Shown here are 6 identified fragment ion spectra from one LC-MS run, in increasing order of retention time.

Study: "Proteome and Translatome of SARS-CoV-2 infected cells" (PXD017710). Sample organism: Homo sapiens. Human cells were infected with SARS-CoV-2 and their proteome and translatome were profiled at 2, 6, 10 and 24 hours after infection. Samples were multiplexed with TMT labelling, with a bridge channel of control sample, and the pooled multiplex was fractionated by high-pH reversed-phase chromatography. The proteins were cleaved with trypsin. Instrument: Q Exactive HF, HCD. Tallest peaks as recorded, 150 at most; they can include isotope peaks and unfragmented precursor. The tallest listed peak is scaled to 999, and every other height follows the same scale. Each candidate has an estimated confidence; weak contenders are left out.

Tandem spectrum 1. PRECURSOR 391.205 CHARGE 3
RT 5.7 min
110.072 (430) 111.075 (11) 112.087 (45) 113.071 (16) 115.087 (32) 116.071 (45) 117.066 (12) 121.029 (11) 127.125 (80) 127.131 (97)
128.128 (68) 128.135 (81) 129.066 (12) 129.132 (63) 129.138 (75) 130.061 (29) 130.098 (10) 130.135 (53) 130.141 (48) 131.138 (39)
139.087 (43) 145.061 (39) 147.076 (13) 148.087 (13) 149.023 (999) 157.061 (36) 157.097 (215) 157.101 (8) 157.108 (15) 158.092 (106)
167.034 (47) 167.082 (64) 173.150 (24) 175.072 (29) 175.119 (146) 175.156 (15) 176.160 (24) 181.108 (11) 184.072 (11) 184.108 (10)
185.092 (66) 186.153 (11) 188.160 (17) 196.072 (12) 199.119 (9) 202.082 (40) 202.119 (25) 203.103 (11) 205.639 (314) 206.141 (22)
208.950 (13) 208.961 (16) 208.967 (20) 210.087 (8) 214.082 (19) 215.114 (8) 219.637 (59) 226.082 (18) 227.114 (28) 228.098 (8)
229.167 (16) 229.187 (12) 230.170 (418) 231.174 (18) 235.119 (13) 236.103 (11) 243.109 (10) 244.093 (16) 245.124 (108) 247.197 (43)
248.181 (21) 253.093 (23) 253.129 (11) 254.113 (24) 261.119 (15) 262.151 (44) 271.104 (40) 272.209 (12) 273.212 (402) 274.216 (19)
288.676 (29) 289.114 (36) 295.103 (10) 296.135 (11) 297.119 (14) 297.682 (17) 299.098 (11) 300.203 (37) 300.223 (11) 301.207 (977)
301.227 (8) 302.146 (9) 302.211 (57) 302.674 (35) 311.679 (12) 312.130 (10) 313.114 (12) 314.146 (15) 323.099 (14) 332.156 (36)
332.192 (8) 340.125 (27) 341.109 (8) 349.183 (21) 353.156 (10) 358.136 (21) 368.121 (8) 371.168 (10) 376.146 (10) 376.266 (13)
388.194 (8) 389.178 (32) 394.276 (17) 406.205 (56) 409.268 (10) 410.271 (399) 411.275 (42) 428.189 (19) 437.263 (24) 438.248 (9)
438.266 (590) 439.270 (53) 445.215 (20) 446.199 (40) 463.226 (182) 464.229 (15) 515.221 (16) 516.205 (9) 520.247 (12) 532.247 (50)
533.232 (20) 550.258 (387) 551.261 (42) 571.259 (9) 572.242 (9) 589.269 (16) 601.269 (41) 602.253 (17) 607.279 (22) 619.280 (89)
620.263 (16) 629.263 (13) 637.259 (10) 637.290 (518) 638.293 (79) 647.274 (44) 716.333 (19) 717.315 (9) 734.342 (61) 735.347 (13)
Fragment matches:
110.072  immonium H
111.075  immonium H iso1
112.087  immonium R-NH3
117.066  int SG-CO
127.125  tag reporter
127.131  tag reporter
128.128  tag reporter
128.135  tag reporter
129.132  tag reporter
129.138  tag reporter
130.135  tag reporter
130.141  tag reporter
131.138  tag reporter
145.061  int SG
147.076  int SS-CO
157.061  int SS-H2O
157.097  int PS-CO
157.108  y1-H2O
158.092  y1-NH3
167.082  int PS-H2O
175.072  int SS
175.119  y1
184.072  int SGG-H2O
185.092  int PS
202.082  int SGG
219.637  b2²⁺
230.170  cleaved tag
231.174  cleaved tag iso1
235.119  int HP
245.124  y2-NH3
262.151  y2
273.212  a1
274.216  a1 iso1
289.114  int SSGG
301.207  b1
302.211  b1 iso1
302.674  b4-H2O²⁺
311.679  b4²⁺
332.156  y3-NH3
349.183  y3
388.194  y4-H2O
389.178  y4-NH3
406.205  y4
410.271  a2
411.275  a2 iso1
438.266  b2
439.270  b2 iso1
445.215  y5-H2O
446.199  y5-NH3
463.226  y5
464.229  y5 iso1
532.247  y6-H2O
533.232  y6-NH3
550.258  y6
551.261  y6 iso1
619.280  y7-H2O
620.263  y7-NH3
637.290  y7
638.293  y7 iso1
716.333  y8-H2O
717.315  y8-NH3
734.342  y8
735.347  y8 iso1
Matches:
  [+229.1629]-AHPSSGGSSR (99%)
Explained intensity: 71% | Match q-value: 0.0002

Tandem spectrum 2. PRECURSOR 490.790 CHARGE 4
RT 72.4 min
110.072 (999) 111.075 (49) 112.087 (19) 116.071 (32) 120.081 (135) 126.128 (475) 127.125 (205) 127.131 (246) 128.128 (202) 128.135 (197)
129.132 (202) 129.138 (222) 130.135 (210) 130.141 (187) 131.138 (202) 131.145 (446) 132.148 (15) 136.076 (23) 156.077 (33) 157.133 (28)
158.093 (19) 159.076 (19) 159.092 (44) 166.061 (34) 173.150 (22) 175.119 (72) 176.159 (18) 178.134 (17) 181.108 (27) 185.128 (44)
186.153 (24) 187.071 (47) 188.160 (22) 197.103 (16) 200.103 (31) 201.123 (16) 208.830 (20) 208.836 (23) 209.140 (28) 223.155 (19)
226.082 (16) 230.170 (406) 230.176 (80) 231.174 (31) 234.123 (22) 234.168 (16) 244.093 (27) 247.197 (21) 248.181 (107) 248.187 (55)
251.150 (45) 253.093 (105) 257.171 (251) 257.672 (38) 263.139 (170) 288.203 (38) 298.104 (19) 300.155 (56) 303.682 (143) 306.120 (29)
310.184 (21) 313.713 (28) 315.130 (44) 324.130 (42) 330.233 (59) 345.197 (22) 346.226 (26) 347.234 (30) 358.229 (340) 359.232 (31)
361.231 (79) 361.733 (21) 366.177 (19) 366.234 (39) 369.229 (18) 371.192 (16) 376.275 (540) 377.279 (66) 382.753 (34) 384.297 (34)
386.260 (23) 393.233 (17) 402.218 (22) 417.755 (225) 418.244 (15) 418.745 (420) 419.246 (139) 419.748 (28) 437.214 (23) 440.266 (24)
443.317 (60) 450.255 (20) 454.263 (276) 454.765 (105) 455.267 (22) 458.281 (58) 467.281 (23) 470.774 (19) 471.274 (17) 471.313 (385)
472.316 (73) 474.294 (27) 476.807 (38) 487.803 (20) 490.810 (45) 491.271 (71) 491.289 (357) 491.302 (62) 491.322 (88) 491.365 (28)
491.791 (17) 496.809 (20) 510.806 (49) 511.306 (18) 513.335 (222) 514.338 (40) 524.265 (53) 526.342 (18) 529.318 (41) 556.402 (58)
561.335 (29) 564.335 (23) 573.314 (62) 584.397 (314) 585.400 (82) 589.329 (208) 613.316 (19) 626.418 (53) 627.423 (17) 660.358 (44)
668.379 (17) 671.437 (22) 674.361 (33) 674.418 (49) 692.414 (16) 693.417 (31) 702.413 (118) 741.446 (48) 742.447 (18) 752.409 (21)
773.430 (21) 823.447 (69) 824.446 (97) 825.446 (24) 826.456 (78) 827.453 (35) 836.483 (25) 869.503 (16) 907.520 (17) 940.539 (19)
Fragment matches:
110.072  immonium H
111.075  immonium H iso1
126.128  tag reporter
127.125  tag reporter
127.131  tag reporter
128.128  tag reporter
128.135  tag reporter
129.132  tag reporter
129.138  tag reporter
130.135  tag reporter
130.141  tag reporter
131.138  tag reporter
131.145  tag reporter
132.148  tag reporter iso1
157.133  int AL-CO
159.076  int DA-CO
185.128  int AL
187.071  int DA
200.103  int AQ
223.155  int LH-CO
230.170  cleaved tag
231.174  cleaved tag iso1
244.093  int QD
251.150  int LH
253.093  int HD
257.171  y2²⁺
257.672  y2²⁺ iso1
300.155  int DAL
313.713  y3²⁺
315.130  int AQD
324.130  int HDA
330.233  a1
358.229  b1
359.232  b1 iso1
361.231  b4²⁺
361.733  b4²⁺ iso1
366.177  int LHD
371.192  int DALA
376.275  y1
377.279  y1 iso1
418.745  b5²⁺
419.246  b5²⁺ iso1
419.748  b5²⁺ iso2
437.214  int LHDA
443.317  a2
454.263  b6²⁺
454.765  b6²⁺ iso1
455.267  b6²⁺ iso2
470.774  y6²⁺
471.274  y6²⁺ iso1
471.313  b2
472.316  b2 iso1
510.806  b7²⁺
511.306  b7²⁺ iso1
513.335  y2
514.338  y2 iso1
556.402  a3
584.397  b3
585.400  b3 iso1
626.418  y3
627.423  y3 iso1
741.446  y4
742.447  y4 iso1
836.483  b5
869.503  y5
907.520  b6
940.539  y6
Matches:
  [+229.1629]-QLLHDALAQDLHK[+229.1629] (99%)
Explained intensity: 69% | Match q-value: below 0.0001

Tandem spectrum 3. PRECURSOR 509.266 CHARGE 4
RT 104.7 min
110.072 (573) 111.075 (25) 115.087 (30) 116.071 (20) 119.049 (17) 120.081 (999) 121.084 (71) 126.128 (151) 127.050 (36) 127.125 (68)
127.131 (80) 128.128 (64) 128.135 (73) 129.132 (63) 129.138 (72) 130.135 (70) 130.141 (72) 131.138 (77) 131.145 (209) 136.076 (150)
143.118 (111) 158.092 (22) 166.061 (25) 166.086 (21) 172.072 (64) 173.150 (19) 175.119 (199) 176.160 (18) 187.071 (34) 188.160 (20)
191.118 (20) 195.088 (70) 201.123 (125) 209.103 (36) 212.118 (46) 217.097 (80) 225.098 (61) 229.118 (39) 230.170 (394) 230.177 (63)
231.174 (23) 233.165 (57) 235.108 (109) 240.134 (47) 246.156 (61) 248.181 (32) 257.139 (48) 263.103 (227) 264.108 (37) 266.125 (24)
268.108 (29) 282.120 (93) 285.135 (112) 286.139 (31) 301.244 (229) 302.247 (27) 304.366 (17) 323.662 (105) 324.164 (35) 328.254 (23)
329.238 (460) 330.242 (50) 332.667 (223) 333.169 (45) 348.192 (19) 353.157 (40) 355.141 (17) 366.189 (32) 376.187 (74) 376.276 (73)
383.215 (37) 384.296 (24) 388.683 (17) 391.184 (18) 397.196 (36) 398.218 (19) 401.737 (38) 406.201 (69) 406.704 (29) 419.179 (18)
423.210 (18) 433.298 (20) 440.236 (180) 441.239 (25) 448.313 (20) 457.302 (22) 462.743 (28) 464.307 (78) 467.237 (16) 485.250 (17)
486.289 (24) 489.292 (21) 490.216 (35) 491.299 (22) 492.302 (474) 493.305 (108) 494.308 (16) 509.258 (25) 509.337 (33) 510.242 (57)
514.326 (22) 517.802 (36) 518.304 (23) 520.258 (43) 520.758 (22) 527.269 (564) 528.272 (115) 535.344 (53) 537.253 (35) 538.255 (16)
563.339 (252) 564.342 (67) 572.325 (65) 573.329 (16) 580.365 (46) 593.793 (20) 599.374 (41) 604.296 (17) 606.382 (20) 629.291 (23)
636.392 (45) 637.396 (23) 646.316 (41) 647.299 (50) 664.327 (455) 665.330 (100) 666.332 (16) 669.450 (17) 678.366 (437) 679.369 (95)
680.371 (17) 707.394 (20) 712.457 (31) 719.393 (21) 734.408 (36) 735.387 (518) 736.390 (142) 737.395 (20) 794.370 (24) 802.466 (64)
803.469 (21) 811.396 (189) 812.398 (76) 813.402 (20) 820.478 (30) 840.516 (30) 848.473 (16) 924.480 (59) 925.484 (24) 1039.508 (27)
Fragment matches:
110.072  immonium H
111.075  immonium H iso1
120.081  immonium F
121.084  immonium F iso1
126.128  tag reporter
127.125  tag reporter
127.131  tag reporter
128.128  tag reporter
128.135  tag reporter
129.132  tag reporter
129.138  tag reporter
130.135  tag reporter
130.141  tag reporter
131.138  tag reporter
131.145  tag reporter
136.076  immonium Y
158.092  y1-NH3
175.119  y1
187.071  int AD
195.088  int GH
201.123  int DL-CO
209.103  int HA
225.098  int HS
229.118  int DL
230.170  cleaved tag
231.174  cleaved tag iso1
235.108  int YA
246.156  y2
257.139  int FH-CO
263.103  int FD
264.108  int HSG-H2O
266.125  int GHA
282.120  int HSG
285.135  int FH
286.139  int DGI
301.244  a1
302.247  a1 iso1
323.662  y6-H2O²⁺
324.164  y6-H2O²⁺ iso1
329.238  b1
330.242  b1 iso1
332.667  y6²⁺
333.169  y6²⁺ iso1
353.157  int SGHA
366.189  y3-NH3
376.187  int IFD
383.215  y3
397.196  y7-H2O²⁺
398.218  int LFH
406.201  y7²⁺
406.704  y7²⁺ iso1
419.179  int HSGH
423.210  y4-NH3
440.236  y4
441.239  y4 iso1
462.743  y8²⁺
464.307  a2
485.250  int LFHS
492.302  b2
493.305  b2 iso1
494.308  b2 iso2
520.258  y9²⁺
520.758  y9²⁺ iso1
527.269  y5
528.272  y5 iso1
535.344  a3
563.339  b3
564.342  b3 iso1
593.793  y10²⁺
646.316  y6-H2O
647.299  y6-NH3
664.327  y6
665.330  y6 iso1
666.332  y6 iso2
678.366  b4
679.369  b4 iso1
680.371  b4 iso2
707.394  a5
735.387  b5
736.390  b5 iso1
737.395  b5 iso2
794.370  y7-NH3
811.396  y7
812.398  y7 iso1
813.402  y7 iso2
820.478  a6
848.473  b6
924.480  y8
925.484  y8 iso1
1039.508  y9
Matches:
  [+229.1629]-VYADGIFDLFHSGHAR (99%)
Explained intensity: 84% | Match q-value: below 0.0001

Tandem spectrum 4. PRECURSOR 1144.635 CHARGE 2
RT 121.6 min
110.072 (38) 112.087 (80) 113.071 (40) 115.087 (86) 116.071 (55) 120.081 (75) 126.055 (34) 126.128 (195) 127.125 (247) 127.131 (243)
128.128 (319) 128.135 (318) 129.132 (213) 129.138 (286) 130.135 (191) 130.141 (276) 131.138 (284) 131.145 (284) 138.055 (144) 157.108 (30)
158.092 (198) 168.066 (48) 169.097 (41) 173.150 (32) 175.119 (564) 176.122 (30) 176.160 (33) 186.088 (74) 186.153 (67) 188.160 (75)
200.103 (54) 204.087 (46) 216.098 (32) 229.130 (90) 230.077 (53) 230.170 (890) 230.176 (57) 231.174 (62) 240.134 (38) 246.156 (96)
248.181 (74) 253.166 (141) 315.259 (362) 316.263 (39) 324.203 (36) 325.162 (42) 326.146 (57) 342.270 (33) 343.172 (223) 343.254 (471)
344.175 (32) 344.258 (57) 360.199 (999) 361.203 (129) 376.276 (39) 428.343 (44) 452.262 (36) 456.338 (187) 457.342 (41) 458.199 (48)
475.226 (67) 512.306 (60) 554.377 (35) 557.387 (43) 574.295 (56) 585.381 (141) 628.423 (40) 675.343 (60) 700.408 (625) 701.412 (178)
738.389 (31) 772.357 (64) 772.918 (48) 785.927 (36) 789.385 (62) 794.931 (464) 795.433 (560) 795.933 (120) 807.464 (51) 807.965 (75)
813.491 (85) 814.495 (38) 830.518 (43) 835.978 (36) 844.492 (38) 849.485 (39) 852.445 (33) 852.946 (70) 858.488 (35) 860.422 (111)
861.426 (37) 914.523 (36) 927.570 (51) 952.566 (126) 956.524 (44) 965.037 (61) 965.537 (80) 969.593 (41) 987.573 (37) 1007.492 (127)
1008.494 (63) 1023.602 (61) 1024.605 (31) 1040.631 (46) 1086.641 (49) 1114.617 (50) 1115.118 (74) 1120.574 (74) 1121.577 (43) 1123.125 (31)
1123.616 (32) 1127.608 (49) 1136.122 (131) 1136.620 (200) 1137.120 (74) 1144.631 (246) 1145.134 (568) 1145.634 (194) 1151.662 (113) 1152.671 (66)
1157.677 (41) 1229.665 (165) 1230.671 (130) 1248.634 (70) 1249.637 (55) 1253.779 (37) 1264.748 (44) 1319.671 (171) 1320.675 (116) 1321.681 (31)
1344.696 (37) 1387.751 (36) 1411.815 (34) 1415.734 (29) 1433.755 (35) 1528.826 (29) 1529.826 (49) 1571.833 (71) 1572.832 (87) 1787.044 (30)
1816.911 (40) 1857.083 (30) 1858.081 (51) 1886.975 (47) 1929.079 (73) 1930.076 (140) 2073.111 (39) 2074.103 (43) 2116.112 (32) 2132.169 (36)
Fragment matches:
112.087  immonium R-NH3
120.081  immonium F
126.128  tag reporter
127.125  tag reporter
127.131  tag reporter
128.128  tag reporter
128.135  tag reporter
129.132  tag reporter
129.138  tag reporter
130.135  tag reporter
130.141  tag reporter
131.138  tag reporter
131.145  tag reporter
157.108  y1-H2O
158.092  y1-NH3
175.119  y1
176.122  y1 iso1
186.088  int AN
200.103  int AQ
216.098  int NT
229.130  y2-NH3
230.077  int DN
230.170  cleaved tag
231.174  cleaved tag iso1
246.156  y2
315.259  a1
316.263  a1 iso1
343.172  y3-NH3
343.254  b1
344.175  y3-NH3 iso1
344.258  b1 iso1
360.199  y3
361.203  y3 iso1
428.343  a2
456.338  b2
457.342  b2 iso1
458.199  y4-NH3
475.226  y4
557.387  a3
574.295  y5
585.381  b3
675.343  y6
700.408  b4
701.412  b4 iso1
738.389  y13²⁺
772.357  y7-NH3
785.927  y14-H2O²⁺
789.385  y7
794.931  y14²⁺
795.433  y14²⁺ iso1
795.933  y14²⁺ iso2
807.464  b12²⁺
807.965  b12²⁺ iso1
813.491  b5
814.495  b5 iso1
852.445  y15²⁺
860.422  y8
861.426  y8 iso1
952.566  b6-NH3
956.524  b15-NH3²⁺
965.037  b15²⁺
965.537  b15²⁺ iso1
969.593  b6
1007.492  y9
1008.494  y9 iso1
1023.602  b7-NH3
1024.605  b7-NH3 iso1
1040.631  b7
1120.574  y10
1121.577  y10 iso1
1136.122  precursor-NH3²⁺
1136.620  precursor-NH3²⁺ iso1
1137.120  precursor-NH3²⁺ iso2
1144.631  precursor²⁺
1145.134  precursor²⁺ iso1
1145.634  precursor²⁺ iso2
1151.662  b8-NH3
1152.671  b8-NH3 iso1
1248.634  y11
1249.637  y11 iso1
1264.748  b9-NH3
1319.671  y12
1320.675  y12 iso1
1321.681  y12 iso2
1411.815  b10-NH3
1571.833  y14-NH3
1572.832  y14-NH3 iso1
1929.079  b15
1930.076  b15 iso1
Matches:
  [+229.1629]-IIEDLRAQIFANTVDNAR (99%)
Explained intensity: 82% | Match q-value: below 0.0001

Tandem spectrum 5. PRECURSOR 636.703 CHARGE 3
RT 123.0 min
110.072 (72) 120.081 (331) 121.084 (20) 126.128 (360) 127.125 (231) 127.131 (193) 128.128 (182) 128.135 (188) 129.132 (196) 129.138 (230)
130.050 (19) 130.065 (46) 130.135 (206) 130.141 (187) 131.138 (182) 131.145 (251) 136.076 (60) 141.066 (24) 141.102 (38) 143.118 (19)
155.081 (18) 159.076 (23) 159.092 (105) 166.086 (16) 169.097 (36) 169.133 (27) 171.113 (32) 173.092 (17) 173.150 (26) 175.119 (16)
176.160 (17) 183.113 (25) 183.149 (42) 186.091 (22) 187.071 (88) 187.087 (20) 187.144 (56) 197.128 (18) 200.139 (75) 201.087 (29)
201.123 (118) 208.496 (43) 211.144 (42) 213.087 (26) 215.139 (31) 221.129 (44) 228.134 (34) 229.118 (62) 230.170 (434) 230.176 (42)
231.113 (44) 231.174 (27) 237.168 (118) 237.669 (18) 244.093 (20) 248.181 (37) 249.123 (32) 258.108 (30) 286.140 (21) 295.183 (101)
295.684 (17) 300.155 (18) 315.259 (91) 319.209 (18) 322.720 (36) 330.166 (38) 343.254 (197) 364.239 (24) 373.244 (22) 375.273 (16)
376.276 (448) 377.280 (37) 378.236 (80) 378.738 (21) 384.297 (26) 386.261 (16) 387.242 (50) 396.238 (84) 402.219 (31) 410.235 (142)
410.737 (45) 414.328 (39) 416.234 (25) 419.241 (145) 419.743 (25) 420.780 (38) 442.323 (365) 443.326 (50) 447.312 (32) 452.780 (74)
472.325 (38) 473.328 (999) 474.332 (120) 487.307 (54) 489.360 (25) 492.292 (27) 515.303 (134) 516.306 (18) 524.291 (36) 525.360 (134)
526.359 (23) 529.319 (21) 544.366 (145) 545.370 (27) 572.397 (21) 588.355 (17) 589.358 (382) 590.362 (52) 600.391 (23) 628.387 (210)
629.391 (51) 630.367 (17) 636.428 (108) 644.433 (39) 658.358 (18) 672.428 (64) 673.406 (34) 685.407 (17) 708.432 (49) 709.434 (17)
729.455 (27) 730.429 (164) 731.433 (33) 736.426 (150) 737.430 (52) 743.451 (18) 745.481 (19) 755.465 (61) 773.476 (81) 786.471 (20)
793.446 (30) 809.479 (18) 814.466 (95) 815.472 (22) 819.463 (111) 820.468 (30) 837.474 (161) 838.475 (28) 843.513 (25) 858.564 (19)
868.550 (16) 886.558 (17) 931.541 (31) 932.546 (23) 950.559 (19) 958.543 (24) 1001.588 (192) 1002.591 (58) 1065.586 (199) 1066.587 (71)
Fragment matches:
120.081  immonium F
121.084  immonium F iso1
126.128  tag reporter
127.125  tag reporter
127.131  tag reporter
128.128  tag reporter
128.135  tag reporter
129.132  tag reporter
129.138  tag reporter
130.135  tag reporter
130.141  tag reporter
131.138  tag reporter
131.145  tag reporter
141.102  int AP-CO
143.118  int IG-CO
159.076  int GE-CO
169.097  int AP
171.113  int IG
173.092  int EA-CO
187.071  int GE
187.144  int TI-CO
197.128  int TI-H2O
201.087  int EA
201.123  int ID-CO
215.139  int TI
221.129  int FT-CO
229.118  int ID
230.170  cleaved tag
231.113  int FT-H2O
231.174  cleaved tag iso1
237.168  y2²⁺
237.669  y2²⁺ iso1
249.123  int FT
258.108  int GEA
286.140  int DIG
300.155  int IGE
315.259  a1
330.166  int TID
343.254  b1
376.276  y1
377.280  y1 iso1
414.328  a2
442.323  b2
443.326  b2 iso1
473.328  y2
474.332  y2 iso1
525.360  b3-CH4SO
526.359  b3-CH4SO iso1
544.366  y3
545.370  y3 iso1
589.358  b3
590.362  b3 iso1
672.428  b4-CH4SO
673.406  y4
708.432  a4
709.434  a4 iso1
730.429  y5
731.433  y5 iso1
736.426  b4
737.430  b4 iso1
773.476  b5-CH4SO
809.479  a5
819.463  b5-H2O
820.468  b5-H2O iso1
837.474  b5
838.475  b5 iso1
843.513  y6
886.558  b6-CH4SO
950.559  b6
958.543  y7
1001.588  b7-CH4SO
1002.591  b7-CH4SO iso1
1065.586  b7
1066.587  b7 iso1
Matches:
  [+229.1629]-IVM[+15.9949]FTIDIGEAPK[+229.1629] (99%)
Explained intensity: 73% | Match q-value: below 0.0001

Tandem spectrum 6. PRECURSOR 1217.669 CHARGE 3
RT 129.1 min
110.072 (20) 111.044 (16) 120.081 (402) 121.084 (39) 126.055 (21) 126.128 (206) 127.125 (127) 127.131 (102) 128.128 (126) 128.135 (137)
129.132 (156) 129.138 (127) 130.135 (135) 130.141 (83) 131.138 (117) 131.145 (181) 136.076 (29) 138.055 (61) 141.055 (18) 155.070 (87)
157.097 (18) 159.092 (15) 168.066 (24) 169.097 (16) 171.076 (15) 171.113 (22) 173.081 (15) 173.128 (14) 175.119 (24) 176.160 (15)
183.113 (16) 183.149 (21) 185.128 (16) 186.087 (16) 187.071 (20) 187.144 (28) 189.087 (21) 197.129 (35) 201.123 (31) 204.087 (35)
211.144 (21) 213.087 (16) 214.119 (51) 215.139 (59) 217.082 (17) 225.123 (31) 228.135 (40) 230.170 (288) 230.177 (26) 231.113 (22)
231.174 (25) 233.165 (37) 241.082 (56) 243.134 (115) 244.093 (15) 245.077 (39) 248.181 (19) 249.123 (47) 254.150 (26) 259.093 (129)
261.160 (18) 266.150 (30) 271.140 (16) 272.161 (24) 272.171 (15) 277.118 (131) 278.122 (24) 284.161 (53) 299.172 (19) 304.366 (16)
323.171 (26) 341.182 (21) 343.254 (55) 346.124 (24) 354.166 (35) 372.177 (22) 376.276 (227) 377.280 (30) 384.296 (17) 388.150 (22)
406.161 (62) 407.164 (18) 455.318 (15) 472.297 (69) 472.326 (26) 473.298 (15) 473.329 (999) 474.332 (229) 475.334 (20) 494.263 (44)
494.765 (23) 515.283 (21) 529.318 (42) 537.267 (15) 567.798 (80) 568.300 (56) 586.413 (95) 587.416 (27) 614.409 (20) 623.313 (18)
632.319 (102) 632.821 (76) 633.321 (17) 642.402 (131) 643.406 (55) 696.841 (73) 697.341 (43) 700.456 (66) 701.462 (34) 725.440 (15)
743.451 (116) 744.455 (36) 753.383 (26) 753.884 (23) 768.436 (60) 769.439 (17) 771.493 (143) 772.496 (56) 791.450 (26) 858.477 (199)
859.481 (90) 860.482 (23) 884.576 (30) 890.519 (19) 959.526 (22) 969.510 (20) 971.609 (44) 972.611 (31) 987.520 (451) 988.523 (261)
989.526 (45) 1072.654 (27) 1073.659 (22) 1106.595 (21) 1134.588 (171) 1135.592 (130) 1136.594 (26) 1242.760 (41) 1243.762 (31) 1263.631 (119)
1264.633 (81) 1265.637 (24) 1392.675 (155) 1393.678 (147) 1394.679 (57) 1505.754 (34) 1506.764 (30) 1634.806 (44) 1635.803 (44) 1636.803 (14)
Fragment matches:
120.081  immonium F
121.084  immonium F iso1
126.128  tag reporter
127.125  tag reporter
127.131  tag reporter
128.128  tag reporter
128.135  tag reporter
129.132  tag reporter
129.138  tag reporter
130.135  tag reporter
130.141  tag reporter
131.138  tag reporter
131.145  tag reporter
157.097  int VG
171.076  int ST-H2O
171.113  int GL
173.128  int LS-CO
183.113  int LS-H2O
183.149  int LP-CO
185.128  int IA
186.087  int AN
187.071  int EG
187.144  int LT-CO
189.087  int ST
197.129  int LT-H2O
201.123  int LS
211.144  int LP
214.119  int NV
215.139  int LT
217.082  int TD
225.123  int EL-H2O
228.135  int IN
230.170  cleaved tag
231.174  cleaved tag iso1
233.165  int FL-CO
241.082  int EE-H2O
243.134  int EL
245.077  int DE
249.123  int EF-CO
254.150  int GLT-H2O
259.093  int EE
261.160  int FL
271.140  int NVG
272.161  int GLT
277.118  int EF
278.122  int EF iso1
299.172  int IAN
343.254  b1
346.124  int TDE
354.166  int EEL-H2O
372.177  int EEL
376.276  y1
377.280  y1 iso1
388.150  int EFE-H2O
406.161  int EFE
407.164  int EFE iso1
455.318  y2-H2O
472.297  b2
473.298  b2 iso1
473.329  y2
474.332  y2 iso1
475.334  y2 iso2
529.318  b3
586.413  y3
587.416  y3 iso1
614.409  a4
642.402  b4
643.406  b4 iso1
700.456  y4
701.462  y4 iso1
725.440  b5-H2O
743.451  b5
744.455  b5 iso1
771.493  y5
772.496  y5 iso1
858.477  b6
859.481  b6 iso1
860.482  b6 iso2
884.576  y6
959.526  a7
969.510  b7-H2O
971.609  y7
972.611  y7 iso1
987.520  b7
988.523  b7 iso1
989.526  b7 iso2
1072.654  y8
1073.659  y8 iso1
1106.595  a8
1134.588  b8
1135.592  b8 iso1
1136.594  b8 iso2
1242.760  y10
1243.762  y10 iso1
1263.631  b9
1264.633  b9 iso1
1265.637  b9 iso2
1392.675  b10
1393.678  b10 iso1
1394.679  b10 iso2
1505.754  b11
1506.764  b11 iso1
1634.806  b12
1635.803  b12 iso1
1636.803  b12 iso2
Matches:
  [+229.1629]-LEGLTDEFEELEFLSTINVGLTSIANLPK[+229.1629] (99%)
Explained intensity: 86% | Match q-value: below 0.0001